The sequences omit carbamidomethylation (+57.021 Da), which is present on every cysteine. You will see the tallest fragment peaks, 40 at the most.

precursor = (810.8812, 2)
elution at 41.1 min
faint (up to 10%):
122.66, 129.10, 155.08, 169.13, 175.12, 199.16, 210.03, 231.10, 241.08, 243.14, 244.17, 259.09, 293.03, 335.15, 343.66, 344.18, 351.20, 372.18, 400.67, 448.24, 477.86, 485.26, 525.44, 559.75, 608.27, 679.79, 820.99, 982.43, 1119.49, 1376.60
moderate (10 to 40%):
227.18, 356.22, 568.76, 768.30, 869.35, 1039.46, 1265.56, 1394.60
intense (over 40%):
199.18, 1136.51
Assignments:
- y1, 175.12
- y2, 335.15
- y3, 448.24
- y4, 608.27
- y5, 768.30
- y6, 869.35
- y7, 982.43
- y8, 1039.46
- y9, 1136.51
- y9^2+, 568.76
- y10, 1265.56
- y11, 1394.60
- b2, 227.18
- b3, 356.22
- b4, 485.26
- y9-NH3, 1119.49
- y9-H2O^2+, 559.75
- y11-H2O, 1376.60
- a2, 199.18
- int. PG, 155.08
- int. EE-CO, 231.10
- int. EE-H2O, 241.08
- int. IE, 243.14
- int. EE, 259.09
- int. IEE, 372.18
ID: LIEEPGLTCCICR, probability 0.99
Mods: only the fixed ones; Molecular formula: C66H113N19O22S3; Calculated monoisotopic mass: 1619.7470 Da; Error: +0.5 ppm; Precursor neutral mass: 1619.748 Da; Peptide ends: one end was not made by the enzyme

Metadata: For digestion, trypsin was used. Fragmentation: HCD; instrument: Orbitrap Exploris 480.